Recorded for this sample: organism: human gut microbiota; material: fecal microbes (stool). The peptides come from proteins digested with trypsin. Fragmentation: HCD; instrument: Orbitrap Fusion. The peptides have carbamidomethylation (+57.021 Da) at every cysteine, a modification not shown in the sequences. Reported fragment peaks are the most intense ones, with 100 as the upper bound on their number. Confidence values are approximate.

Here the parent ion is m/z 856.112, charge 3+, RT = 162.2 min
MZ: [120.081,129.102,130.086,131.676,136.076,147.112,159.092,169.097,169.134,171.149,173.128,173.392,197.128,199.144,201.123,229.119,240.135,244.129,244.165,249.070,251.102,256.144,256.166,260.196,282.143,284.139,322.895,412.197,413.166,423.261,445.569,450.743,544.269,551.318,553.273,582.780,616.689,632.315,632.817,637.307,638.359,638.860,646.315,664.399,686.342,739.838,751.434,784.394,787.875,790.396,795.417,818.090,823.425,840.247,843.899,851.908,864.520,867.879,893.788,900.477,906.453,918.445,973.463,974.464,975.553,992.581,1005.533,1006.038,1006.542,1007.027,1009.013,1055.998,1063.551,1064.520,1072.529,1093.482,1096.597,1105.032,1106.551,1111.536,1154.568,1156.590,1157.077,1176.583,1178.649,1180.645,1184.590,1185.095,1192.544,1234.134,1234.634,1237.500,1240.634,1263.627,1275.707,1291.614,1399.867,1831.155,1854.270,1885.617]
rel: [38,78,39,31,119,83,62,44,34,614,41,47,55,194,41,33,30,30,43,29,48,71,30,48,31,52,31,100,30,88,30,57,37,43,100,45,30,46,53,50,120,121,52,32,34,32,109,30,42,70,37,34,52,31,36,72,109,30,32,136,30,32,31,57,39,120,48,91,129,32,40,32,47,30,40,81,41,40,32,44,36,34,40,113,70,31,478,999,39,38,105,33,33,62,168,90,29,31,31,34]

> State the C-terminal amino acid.
Lysine (K).

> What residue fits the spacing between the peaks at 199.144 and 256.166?
For a gap of 57.022, the match is glycine (G), with residue mass 57.021.

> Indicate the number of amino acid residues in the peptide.
Number of residues: 22.

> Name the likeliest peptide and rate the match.
VVGGEDARPHSWPWQISLQYLK (confident, 99%)

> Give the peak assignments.
129.102 → y1-H2O
130.086 → y1-NH3
136.076 → Y immonium
147.112 → y1
159.092 → W immonium
171.149 → a2
173.128 → int(IS-CO)
199.144 → b2
201.123 → int(IS)
256.144 → int(WP-CO)
256.166 → b3
260.196 → y2
284.139 → int(WP)
412.197 → int(PWQ)
423.261 → y3
544.269 → b11-H2O++
551.318 → y4
553.273 → b11++
637.307 → b12-H2O++
638.359 → y10++
638.860 → y10++ iso1
646.315 → b12++
664.399 → y5
751.434 → y6
784.394 → b8
787.875 → b14++
851.908 → b15++
864.520 → y7
975.553 → y8-NH3
992.581 → y8
1005.533 → y16++
1006.038 → y16++ iso1
1006.542 → y16++ iso2
1072.529 → b19++
1178.649 → y9
1184.590 → y20++
1185.095 → y20++ iso1
1234.134 → y21++
1234.634 → y21++ iso1
1263.627 → a12
1275.707 → y10
1291.614 → b12

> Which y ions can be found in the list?
y1, y2, y3, y4, y5, y6, y7, y8, y9, y10, y16, y20 and y21.

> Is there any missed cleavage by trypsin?
The peptide contains none.

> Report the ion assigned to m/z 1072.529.
Identity of m/z 1072.529: b19++ - the first 19 residues (VVGGEDARPHSWPWQISLQ), charge 2+.